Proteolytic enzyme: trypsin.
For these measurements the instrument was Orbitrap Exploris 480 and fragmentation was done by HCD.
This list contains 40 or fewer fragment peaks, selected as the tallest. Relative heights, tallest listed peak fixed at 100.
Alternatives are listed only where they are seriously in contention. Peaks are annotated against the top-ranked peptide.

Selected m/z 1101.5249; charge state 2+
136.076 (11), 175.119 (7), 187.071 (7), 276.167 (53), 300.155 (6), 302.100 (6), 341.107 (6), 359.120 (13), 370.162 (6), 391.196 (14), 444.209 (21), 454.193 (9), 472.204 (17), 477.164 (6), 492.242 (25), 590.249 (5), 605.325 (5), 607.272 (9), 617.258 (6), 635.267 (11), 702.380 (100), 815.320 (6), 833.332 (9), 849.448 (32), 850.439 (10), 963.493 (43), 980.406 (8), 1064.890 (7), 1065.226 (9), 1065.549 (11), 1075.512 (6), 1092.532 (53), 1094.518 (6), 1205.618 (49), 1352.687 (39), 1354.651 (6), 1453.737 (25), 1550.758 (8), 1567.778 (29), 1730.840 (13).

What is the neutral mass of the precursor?
The m/z less the proton mass (1.00728), all multiplied by 2, is 2201.035 Da.

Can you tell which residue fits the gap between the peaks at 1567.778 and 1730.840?
Between the peaks lies a gap of 163.062, matching tyrosine (Y), for which the residue mass is 163.063.

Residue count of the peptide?
A total of 19 residues.

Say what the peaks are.
- 136.076: immonium Y
- 175.119: y1
- 187.071: internal EG
- 276.167: y2
- 300.155: internal EGL
- 302.100: b3
- 341.107: b4-H2O
- 359.120: b4
- 391.196: y3
- 444.209: a5
- 454.193: b5-H2O
- 472.204: b5
- 492.242: y4
- 605.325: y5
- 607.272: a6
- 617.258: b6-H2O
- 635.267: b6
- 702.380: y6
- 833.332: b8-NH3
- 849.448: y7
- 963.493: y8
- 980.406: b9-NH3
- 1075.512: y9-NH3
- 1092.532: y9
- 1205.618: y10
- 1352.687: y11
- 1453.737: y12
- 1550.758: y13-NH3
- 1567.778: y13
- 1730.840: y14

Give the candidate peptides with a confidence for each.
GDEGLYNTFLENFPITDTR [high]

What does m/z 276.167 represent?
The identity of the m/z 276.167 peak is y2: the last 2 residues (TR), charge 1+.

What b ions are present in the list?
b3, b4, b5 and b6.

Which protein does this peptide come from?
DNA-directed RNA polymerase subunit beta (rpoB, F0RA30, Cellulophaga lytica), residues 45 to 63.

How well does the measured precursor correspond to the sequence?
From the calculated m/z, 1101.5211, an error of +3.4 ppm follows.